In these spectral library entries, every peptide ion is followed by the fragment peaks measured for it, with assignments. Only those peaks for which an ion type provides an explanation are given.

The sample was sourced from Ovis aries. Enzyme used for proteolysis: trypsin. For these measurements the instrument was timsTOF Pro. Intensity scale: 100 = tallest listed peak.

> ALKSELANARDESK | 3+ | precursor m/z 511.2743
234.144/13 [y2] | 314.168/10 [int(ELA)] | 401.204/12 [y7-H2O++] | 449.896/18 [y12+++] | 502.260/24 [y9++] |
557.780/25 [y10-H2O++] | 601.302/13 [y11-H2O++] | 610.300/97 [y11++] | 610.800/100 [y11++ isotope] | 649.838/9 [b12++] |
674.352/65 [y12++] | 693.352/14 [b13++] | 705.348/19 [y6] | 819.403/14 [y7] | 1003.510/34 [y9] |
1201.587/19 [y11-H2O] | 1219.577/11 [y11]
Estimated confidence: 99%